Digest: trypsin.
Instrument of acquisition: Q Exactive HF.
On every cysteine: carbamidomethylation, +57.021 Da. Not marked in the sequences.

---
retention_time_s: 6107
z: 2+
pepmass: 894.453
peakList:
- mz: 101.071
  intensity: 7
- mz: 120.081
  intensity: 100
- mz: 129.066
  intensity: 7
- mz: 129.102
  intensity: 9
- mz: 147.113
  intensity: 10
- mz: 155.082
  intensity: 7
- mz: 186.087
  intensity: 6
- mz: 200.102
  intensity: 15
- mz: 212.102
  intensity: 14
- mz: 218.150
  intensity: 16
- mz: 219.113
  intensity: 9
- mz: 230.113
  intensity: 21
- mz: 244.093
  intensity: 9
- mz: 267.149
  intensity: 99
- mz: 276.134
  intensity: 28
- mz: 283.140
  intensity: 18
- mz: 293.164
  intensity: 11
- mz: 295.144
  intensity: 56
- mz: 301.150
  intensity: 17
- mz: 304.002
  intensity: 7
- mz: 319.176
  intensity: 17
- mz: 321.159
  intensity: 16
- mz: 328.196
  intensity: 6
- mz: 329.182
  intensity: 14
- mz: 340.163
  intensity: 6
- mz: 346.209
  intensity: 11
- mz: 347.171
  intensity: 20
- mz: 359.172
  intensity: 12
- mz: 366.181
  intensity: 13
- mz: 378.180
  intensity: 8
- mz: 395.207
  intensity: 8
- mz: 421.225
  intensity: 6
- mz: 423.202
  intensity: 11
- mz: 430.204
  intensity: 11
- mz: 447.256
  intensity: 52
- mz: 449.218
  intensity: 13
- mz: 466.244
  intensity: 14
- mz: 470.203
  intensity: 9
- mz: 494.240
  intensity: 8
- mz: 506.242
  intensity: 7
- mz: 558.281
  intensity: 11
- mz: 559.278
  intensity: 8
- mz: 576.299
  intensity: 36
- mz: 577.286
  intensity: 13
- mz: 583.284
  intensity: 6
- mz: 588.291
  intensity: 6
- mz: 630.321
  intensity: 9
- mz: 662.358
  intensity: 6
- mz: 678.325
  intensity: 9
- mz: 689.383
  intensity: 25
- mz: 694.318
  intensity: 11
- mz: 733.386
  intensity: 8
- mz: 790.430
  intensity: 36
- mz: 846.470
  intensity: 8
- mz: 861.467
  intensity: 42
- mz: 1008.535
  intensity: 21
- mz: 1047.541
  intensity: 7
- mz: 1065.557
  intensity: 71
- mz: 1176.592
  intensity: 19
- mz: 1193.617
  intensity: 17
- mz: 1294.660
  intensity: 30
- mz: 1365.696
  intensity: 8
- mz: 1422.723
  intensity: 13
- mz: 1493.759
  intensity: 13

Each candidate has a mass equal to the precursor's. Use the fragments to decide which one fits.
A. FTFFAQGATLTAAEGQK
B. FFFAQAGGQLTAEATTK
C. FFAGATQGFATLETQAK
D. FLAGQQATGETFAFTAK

C

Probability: 99%
Peaks accounted for:
ion	m/z
imm(Q)	101.071
imm(F)	120.081
int AG	129.066
y1-H2O+	129.102
y1+	147.113
int QG	186.087
int QA	200.102
int TQ-H2O	212.102
y2+	218.150
int FA	219.113
int TQ	230.113
a2+	267.149
int FAG	276.134
int ATQ-H2O	283.140
b2+	295.144
int ATQ	301.150
y3-H2O+	328.196
y3-NH3+	329.182
y3+	346.209
int FAGA	347.171
b3+	366.181
a4+	395.207
b4+	423.202
y4+	447.256
a5+	466.244
b5+	494.240
y5-NH3+	559.278
y5+	576.299
y6+	689.383
y7+	790.430
y8+	861.467
y9+	1008.535
y10-H2O+	1047.541
y10+	1065.557
y11-NH3+	1176.592
y11+	1193.617
y12+	1294.660
y13+	1365.696
y14+	1422.723
y15+	1493.759